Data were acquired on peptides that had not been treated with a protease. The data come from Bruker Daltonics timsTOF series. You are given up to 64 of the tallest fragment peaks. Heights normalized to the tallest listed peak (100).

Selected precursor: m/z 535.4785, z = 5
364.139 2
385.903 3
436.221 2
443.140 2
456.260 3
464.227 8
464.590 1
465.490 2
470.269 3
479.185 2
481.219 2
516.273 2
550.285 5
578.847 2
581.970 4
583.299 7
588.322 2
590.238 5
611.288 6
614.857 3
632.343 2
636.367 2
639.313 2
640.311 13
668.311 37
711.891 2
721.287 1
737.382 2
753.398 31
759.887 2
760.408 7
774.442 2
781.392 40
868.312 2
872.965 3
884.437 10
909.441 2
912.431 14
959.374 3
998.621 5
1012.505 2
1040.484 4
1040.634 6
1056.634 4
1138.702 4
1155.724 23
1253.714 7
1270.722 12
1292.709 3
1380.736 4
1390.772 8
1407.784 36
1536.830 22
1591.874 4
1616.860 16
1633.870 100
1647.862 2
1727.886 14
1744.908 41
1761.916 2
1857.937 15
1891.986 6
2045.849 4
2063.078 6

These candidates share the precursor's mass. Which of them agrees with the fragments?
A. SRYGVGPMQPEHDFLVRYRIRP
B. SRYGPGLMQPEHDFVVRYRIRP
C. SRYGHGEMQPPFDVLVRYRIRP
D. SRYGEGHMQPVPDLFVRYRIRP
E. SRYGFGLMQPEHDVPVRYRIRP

Answer: E

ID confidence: very strong
Matched peaks: 1056.634 (y8+) | 385.903 (y9+++ +V) | 1270.722 (y10+ +D) | 1407.784 (y11+ +H) | 1536.830 (y12+ +E) | 1633.870 (y13+ +P) | 1761.916 (y14+ +Q) | 2063.078 (y17+ +GLM) | 737.382 (y18+++ +F) | 464.227 (b4+) | 611.288 (b5+ +F) | 668.311 (b6+ +G) | 781.392 (b7+ +L) | 912.431 (b8+ +M) | 1040.484 (b9+ +Q) | 1253.714 (y10-NH3+) | 1390.772 (y11-NH3+) | 760.408 (y12-NH3++) | 1616.860 (y13-NH3+) | 1744.908 (y14-NH3+) | 872.965 (y14-NH3++) | 436.221 (a4+) | 583.299 (a5+) | 640.311 (a6+) | 753.398 (a7+) | 884.437 (a8+) | 1012.505 (a9+) | 479.185 (internal PEHD)